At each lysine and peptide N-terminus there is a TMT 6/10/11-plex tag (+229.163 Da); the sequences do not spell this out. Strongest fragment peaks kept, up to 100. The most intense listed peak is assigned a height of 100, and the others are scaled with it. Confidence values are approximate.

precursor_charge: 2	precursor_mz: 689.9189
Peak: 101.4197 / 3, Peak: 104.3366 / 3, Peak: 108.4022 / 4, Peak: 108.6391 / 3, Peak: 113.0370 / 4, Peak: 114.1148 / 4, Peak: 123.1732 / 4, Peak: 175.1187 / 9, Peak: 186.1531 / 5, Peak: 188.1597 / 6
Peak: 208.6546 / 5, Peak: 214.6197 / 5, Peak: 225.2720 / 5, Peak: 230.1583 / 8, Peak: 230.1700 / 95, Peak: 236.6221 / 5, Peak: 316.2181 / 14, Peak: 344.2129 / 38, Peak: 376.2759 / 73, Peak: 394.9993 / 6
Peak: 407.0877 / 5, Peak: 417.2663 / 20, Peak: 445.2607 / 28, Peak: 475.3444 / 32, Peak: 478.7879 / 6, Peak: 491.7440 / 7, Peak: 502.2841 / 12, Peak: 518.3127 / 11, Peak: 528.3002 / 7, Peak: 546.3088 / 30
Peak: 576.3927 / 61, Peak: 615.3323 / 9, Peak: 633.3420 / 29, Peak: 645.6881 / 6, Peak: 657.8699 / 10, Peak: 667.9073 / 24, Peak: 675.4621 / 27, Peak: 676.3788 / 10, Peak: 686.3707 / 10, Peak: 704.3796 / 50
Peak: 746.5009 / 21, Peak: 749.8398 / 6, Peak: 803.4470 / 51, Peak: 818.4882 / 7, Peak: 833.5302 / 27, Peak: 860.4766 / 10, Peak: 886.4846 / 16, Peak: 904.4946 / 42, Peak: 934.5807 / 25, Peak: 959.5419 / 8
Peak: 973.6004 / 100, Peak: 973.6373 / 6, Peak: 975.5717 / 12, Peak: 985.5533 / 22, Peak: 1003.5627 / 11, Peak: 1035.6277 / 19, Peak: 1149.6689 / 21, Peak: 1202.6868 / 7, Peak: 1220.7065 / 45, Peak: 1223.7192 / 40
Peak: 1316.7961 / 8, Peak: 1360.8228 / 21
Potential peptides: {"NTTSAVTVK": 0.99}
PTMs: only the fixed ones; Elemental formula: C54[13C]8H109N13[15N]2O19; Matched intensity: 65%; Bonds covered: 8 of 8; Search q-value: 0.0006; Precursor neutral mass: 1377.823 Da; Specificity: one end was not made by the enzyme
Fragment annotation:
| m/z | ion |
|---|---|
| 230.1700 | intact tag |
| 316.2181 | a1 |
| 344.2129 | b1 |
| 376.2759 | y1 |
| 417.2663 | y6^2 |
| 445.2607 | b2 |
| 475.3444 | y2 |
| 518.3127 | y8^2 |
| 528.3002 | b3-H2O |
| 546.3088 | b3 |
| 576.3927 | y3 |
| 615.3323 | b4-H2O |
| 633.3420 | b4 |
| 675.4621 | y4 |
| 676.3788 | a5 |
| 686.3707 | b5-H2O |
| 704.3796 | b5 |
| 746.5009 | y5 |
| 803.4470 | b6 |
| 833.5302 | y6 |
| 886.4846 | b7-H2O |
| 904.4946 | b7 |
| 934.5807 | y7 |
| 975.5717 | a8 |
| 985.5533 | b8-H2O |
| 1003.5627 | b8 |
| 1035.6277 | y8 |

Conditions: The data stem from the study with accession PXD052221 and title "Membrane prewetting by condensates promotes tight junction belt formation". The sample is from Canis lupus familiaris. Sample details: strain: MDCK-II. Protease: trypsin. Spectra from Orbitrap Fusion Lumos.